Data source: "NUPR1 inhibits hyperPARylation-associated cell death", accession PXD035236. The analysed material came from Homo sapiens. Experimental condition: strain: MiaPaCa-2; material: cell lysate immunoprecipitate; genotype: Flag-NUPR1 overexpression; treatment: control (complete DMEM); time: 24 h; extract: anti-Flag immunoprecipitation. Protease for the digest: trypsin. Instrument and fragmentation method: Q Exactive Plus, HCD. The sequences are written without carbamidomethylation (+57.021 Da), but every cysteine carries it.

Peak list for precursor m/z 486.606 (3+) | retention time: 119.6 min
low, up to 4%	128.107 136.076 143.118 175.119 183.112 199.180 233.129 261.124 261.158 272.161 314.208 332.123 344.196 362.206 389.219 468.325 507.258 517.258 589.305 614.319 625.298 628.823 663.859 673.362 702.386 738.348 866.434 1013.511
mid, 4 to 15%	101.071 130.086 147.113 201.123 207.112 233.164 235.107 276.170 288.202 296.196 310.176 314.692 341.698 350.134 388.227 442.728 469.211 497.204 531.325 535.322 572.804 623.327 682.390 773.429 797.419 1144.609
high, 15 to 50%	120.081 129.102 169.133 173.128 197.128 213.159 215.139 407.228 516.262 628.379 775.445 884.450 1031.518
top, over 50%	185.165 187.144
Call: IVTLFSDFKPYK, near certain
Modified residues: none
Theoretical neutral mass: 1456.7966 Da
Matched intensity: 80%
Protein match: CD109 antigen (CD109, Q6YHK3)
Location: 150-161
Observed mass: 1456.796 Da
Assigned peaks: imm. F = 120.081; y1-H2O = 129.102; y1-NH3 = 130.086; imm. Y = 136.076; y1 = 147.113; internal VT-CO = 173.128; internal VT-H2O = 183.112; a2 = 185.165; internal TL-CO = 187.144; internal TL-H2O = 197.128; internal VT = 201.123; internal FS-CO = 207.112; b2 = 213.159; internal TL = 215.139; internal PY-CO = 233.129; internal LF-CO = 233.164; internal FS = 235.107; internal PY = 261.124; internal LF = 261.158; internal FK = 276.170; b3-H2O = 296.196; y2 = 310.176; b3 = 314.208; internal FSD-H2O = 332.123; y5++ = 341.698; internal TLF-H2O = 344.196; internal FSD = 350.134; internal TLF = 362.206; y3-H2O = 389.219; y3 = 407.228; y7++ = 442.728; internal FSDF = 497.204; y8-H2O++ = 507.258; y8++ = 516.262; y4 = 535.322; y9++ = 572.804; y10-H2O++ = 614.319; y10++ = 623.327; y11-H2O++ = 663.859; y5 = 682.390; y6 = 797.419; y7-H2O = 866.434; y7 = 884.450; y8-H2O = 1013.511; y8 = 1031.518; y9 = 1144.609